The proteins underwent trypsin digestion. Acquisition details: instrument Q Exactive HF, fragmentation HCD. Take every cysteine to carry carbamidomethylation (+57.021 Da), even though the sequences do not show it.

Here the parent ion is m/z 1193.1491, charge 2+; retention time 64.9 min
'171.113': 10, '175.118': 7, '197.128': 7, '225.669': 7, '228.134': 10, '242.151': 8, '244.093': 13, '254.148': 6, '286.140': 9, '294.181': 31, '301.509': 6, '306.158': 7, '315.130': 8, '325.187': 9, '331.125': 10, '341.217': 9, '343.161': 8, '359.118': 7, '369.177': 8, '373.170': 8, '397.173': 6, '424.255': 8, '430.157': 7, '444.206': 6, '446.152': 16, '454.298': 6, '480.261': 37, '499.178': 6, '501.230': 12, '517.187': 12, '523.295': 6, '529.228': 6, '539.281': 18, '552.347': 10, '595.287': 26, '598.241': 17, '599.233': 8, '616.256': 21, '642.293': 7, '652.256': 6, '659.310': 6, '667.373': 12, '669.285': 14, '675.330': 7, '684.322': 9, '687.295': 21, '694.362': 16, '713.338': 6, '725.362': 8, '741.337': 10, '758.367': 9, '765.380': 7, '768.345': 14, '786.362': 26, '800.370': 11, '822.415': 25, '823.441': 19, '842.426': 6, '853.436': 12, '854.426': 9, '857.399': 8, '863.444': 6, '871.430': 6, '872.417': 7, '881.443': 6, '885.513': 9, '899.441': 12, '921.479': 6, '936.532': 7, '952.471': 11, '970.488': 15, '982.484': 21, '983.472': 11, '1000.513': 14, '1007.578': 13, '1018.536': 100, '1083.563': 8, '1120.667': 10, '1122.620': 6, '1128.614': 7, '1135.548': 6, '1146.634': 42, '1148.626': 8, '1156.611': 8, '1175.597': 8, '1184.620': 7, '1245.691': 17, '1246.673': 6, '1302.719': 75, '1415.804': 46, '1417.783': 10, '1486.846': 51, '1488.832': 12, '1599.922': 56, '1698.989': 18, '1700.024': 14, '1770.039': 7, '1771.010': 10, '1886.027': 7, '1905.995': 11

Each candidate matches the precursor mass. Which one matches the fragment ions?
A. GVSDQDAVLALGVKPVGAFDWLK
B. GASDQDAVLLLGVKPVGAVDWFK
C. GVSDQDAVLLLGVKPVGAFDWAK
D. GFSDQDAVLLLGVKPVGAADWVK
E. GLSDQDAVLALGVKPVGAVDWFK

E

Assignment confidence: 0.99
Marked peaks: 294.18 [y2], 480.26 [y3], 595.29 [y4], 694.36 [y5], 765.38 [y6], 822.42 [y7], 921.48 [y8], 1018.54 [y9], 1146.63 [y10], 1245.69 [y11], 1302.72 [y12], 1415.80 [y13], 1486.85 [y14], 1599.92 [y15], 1698.99 [y16], 1770.04 [y17], 885.51 [y17(2+)], 171.11 [b2], 373.17 [b4], 501.23 [b5], 616.26 [b6], 687.30 [b7], 786.36 [b8], 899.44 [b9], 970.49 [b10], 1083.56 [b11], 1000.51 [y9-18], 1128.61 [y10-18], 598.24 [b6-18], 599.23 [b6-17], 669.29 [b7-18], 768.35 [b8-18], 881.44 [b9-18], 952.47 [b10-18], 758.37 [a8], 1184.62 [prec-17(2+)], 197.13 [int. PV], 228.13 [int. VGA], 242.15 [int. ALG], 244.09 [int. DQ], 254.15 [int. PVG], 286.14 [int. DAV], 315.13 [int. QDA], 325.19 [int. PVGA], 331.13 [int. SDQ], 341.22 [int. ALGV], 343.16 [int. GAVD], 359.12 [int. DQD], 424.26 [int. PVGAV], 430.16 [int. DQDA], 444.21 [int. LSDQ], 446.15 [int. SDQD], 539.28 [int. PVGAVD]